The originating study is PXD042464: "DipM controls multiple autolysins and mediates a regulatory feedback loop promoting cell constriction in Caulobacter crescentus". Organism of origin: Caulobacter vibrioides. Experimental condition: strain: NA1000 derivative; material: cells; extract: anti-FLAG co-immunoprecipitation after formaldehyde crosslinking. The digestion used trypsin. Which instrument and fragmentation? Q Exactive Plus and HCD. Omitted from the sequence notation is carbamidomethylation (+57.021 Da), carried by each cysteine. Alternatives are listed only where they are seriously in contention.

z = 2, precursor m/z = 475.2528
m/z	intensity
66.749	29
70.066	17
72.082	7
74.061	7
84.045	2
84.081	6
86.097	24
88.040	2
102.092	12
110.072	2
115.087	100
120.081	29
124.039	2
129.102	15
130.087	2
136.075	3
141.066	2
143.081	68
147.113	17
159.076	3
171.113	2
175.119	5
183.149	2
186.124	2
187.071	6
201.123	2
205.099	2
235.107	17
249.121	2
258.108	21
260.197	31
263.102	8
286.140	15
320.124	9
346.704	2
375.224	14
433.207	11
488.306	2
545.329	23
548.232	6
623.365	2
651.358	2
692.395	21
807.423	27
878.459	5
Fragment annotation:
147.113	y1 +K
260.197	y2 +L
375.224	y3 +D
488.306	y4 +L
545.329	y5 +G
692.395	y6 +F
346.704	y6++
807.423	y7 +D
878.459	y8 +A
143.081	b2 +AA
258.108	b3 +D
129.102	y1-H2O
130.087	y1-NH3
115.087	a2
159.076	int. AD-CO
171.113	int. GL
187.071	int. AD
205.099	int. FG
235.107	int. DF-CO
263.102	int. DF
286.140	int. GLD
320.124	int. DFG
433.207	int. DFGL
84.081	imm K-NH3
86.097	imm L/I
88.040	imm D
120.081	imm F
Call: AADFGLDLK
Conf.: almost certain, 99%
Modifications: none
Elemental formula: C43H68N10O14
Monoisotopic mass: 948.4916 Da
Error: -0.6 ppm
Bonds covered: 8 of 8
Protein's organism: Caulobacter vibrioides